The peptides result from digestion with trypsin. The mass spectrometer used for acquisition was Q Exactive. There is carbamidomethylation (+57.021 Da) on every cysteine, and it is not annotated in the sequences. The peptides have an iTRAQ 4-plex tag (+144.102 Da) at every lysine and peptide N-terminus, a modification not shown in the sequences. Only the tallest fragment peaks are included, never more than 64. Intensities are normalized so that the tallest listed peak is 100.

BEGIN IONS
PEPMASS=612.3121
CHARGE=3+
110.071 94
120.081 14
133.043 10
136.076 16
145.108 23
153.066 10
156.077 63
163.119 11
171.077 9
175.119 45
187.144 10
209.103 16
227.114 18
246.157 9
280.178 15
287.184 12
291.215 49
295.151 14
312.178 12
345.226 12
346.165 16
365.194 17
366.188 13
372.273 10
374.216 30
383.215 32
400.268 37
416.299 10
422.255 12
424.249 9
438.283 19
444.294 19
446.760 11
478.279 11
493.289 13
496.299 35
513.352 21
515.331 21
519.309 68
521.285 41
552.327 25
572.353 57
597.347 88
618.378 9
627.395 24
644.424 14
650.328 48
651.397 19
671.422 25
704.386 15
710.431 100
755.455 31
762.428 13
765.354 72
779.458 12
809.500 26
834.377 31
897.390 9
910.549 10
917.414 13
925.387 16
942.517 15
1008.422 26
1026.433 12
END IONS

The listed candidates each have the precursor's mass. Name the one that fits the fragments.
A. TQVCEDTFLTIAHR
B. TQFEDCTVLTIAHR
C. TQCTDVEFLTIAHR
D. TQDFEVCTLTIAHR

B

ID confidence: 99%
Fragment assignments:
imm H	110.071
imm F	120.081
imm C(cam)	133.043
tag ion	145.108
y1+	175.119
int AH	209.103
b1+	246.157
y2-NH3+	295.151
y2+	312.178
y3-NH3+	366.188
b2+	374.216
y3+	383.215
a3+	493.289
y4+	496.299
b3+	521.285
y5+	597.347
b4+	650.328
y6+	710.431
b5+	765.354
y7+	809.500
a6+	897.390
y8+	910.549
b6+	925.387
b7-H2O+	1008.422
b7+	1026.433